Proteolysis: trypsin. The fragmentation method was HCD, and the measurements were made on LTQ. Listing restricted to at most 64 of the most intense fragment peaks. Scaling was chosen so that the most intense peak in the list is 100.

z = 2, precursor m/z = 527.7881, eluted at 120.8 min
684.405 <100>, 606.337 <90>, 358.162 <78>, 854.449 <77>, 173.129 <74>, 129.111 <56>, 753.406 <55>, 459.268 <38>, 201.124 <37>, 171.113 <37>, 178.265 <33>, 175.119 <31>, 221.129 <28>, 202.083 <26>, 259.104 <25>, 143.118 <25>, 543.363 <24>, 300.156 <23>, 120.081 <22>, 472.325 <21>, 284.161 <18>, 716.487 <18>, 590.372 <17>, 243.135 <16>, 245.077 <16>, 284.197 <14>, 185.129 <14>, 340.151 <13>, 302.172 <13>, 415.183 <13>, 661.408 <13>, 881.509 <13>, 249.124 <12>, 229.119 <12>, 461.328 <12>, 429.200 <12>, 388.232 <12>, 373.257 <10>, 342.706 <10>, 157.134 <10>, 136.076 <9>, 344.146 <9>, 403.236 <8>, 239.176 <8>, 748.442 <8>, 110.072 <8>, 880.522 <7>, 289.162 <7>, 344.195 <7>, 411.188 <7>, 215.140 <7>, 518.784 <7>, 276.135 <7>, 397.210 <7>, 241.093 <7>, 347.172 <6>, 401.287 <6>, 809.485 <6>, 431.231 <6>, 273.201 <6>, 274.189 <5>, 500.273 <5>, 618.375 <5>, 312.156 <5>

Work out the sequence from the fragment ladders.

With a charge of 2+, the precursor at m/z 527.7881 amounts to 1053.562 Da as a neutral molecule.

Reading from the C-terminal end, the y series starts at water plus a proton (19.018):
y1 175.119: +156.101 = R
y2 289.162: +114.043 = N
y3 388.232: +99.070 = V
y4 459.268: +71.036 = A
y5 606.337: +147.069 = F
y6 753.406: +147.069 = F
y7 854.449: +101.043 = T
End of the y ladder to MH+: 200.12 = a gap (could be L/I + S, or T + V, in either order)

b ions: N-terminus first, starting mass one proton (1.007):
b2 201.124: +200.117 = a gap (could be L/I + S, or T + V, in either order)
b3 302.172: +101.048 = T

Reading, N- to C-terminus: [200.117 Da]TFFAVNR (unresolved stretches are given as masses).

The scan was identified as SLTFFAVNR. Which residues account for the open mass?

Gap 200.117 -> SL (200.116)
Calculated mass 1053.561 Da; observed 1053.562 Da.

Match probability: 99%
Fragment matches:
imm. F 120.081
a_2 173.129
y_1 175.119
b_2 201.124
b_3-H2O 284.161
y_2 289.162
b_3 302.172
y_3 388.232
b_4-H2O 431.231
y_4 459.268
precursor-H2O^2+ 518.784
y_5 606.337
y_6 753.406
y_7 854.449